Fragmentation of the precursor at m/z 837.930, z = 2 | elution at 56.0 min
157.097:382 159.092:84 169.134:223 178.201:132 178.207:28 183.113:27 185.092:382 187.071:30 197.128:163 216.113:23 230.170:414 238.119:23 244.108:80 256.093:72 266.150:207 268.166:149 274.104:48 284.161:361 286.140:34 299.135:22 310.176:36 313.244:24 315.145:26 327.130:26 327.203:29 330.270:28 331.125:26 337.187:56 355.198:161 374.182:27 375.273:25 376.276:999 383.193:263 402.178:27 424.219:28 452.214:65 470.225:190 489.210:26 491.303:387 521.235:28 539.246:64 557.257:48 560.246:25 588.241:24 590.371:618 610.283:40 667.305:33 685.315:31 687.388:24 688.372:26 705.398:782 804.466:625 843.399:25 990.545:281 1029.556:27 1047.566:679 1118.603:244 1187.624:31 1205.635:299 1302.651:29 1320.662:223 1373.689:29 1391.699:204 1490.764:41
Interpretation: SPVADSAGWVDVDK[TMT6plex] [99%]
Elemental formula: C71[13C]4H116N17[15N]O25; Calculated mass: 1673.8464 Da; Explained intensity: 94%; Observed mass: 1673.845 Da; Residues the ladder does not order: S1-P2
Fragment matches: [(157.097, "a2"), (159.092, "W immonium"), (169.134, "int. PV-28"), (185.092, "b2"), (187.071, "int. AD"), (197.128, "int. PV"), (216.113, "int. GW-28"), (230.170, "intact tag"), (244.108, "int. GW"), (256.093, "int. ADS-18"), (266.150, "b3-18"), (268.166, "int. PVA"), (274.104, "int. ADS"), (284.161, "b3"), (286.140, "int. VAD"), (315.145, "int. AGW"), (327.203, "a4"), (331.125, "int. DSAG"), (337.187, "b4-18"), (355.198, "b4"), (376.276, "y1"), (383.193, "int. PVAD"), (402.178, "int. SAGW"), (452.214, "b5-18"), (470.225, "b5"), (491.303, "y2"), (539.246, "b6-18"), (557.257, "b6"), (590.371, "y3"), (610.283, "b7-18"), (667.305, "b8-18"), (685.315, "b8"), (687.388, "y4-18"), (688.372, "y4-17"), (705.398, "y4"), (804.466, "y5"), (990.545, "y6"), (1029.556, "y7-18"), (1047.566, "y7"), (1118.603, "y8"), (1187.624, "y9-18"), (1205.635, "y9"), (1302.651, "y10-18"), (1320.662, "y10"), (1373.689, "y11-18"), (1391.699, "y11"), (1490.764, "y12")]

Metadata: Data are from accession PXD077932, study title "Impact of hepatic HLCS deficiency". Taxonomy: Mus musculus. For digestion, trypsin was used. The instrument was Orbitrap Fusion Lumos, and the fragmentation method was HCD.